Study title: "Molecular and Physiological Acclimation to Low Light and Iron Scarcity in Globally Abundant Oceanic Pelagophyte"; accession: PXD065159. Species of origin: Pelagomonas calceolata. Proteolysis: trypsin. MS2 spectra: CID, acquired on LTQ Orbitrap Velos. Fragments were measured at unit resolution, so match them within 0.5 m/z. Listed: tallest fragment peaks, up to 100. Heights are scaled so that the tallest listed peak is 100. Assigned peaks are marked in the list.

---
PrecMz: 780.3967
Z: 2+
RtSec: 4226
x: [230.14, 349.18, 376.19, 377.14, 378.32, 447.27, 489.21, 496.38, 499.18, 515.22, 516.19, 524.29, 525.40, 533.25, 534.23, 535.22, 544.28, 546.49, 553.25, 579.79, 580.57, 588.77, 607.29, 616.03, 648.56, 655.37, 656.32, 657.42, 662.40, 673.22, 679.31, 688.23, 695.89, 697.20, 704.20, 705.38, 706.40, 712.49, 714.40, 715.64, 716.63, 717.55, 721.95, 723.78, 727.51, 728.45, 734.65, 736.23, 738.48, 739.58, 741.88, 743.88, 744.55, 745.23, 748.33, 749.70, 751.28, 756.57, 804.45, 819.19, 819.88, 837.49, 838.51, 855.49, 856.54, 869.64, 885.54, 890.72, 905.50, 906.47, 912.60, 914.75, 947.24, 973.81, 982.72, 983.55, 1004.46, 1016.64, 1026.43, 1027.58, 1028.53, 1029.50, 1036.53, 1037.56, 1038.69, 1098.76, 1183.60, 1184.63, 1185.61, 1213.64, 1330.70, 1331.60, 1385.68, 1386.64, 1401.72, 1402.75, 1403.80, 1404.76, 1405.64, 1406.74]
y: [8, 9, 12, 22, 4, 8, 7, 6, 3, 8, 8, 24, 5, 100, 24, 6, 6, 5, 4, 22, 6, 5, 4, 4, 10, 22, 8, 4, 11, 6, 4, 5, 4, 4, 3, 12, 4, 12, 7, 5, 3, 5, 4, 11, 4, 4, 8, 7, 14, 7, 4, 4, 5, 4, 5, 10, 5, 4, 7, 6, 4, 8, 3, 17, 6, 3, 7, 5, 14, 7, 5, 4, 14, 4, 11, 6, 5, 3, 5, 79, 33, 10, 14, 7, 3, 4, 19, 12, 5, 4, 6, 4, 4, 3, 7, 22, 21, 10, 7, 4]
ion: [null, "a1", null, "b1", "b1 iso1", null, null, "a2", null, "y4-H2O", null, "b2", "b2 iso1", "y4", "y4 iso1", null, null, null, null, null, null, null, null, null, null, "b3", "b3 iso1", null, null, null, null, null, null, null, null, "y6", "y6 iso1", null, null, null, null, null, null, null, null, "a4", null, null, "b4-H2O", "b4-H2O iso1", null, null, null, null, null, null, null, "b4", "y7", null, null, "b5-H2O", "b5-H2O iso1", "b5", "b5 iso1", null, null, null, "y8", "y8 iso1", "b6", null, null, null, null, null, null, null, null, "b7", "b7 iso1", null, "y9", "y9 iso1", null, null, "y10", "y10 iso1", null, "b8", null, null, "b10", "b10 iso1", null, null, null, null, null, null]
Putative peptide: (tmt)-FFMTVGDWTAR
Posterior probability: 0.99
Alternative assignments: nothing close
Theoretical neutral mass: 1558.7805 Da
Share of listed intensity explained: 54%
Backbone bonds with an ion: 9 of 10
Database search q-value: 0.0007
From protein: Dynein intermediate chain (PECAL_2P23190, A0A8J2WWZ9)
Protein positions: 381-391
Observed mass: 1558.779 Da
Residues whose order the peaks leave open: T9-A10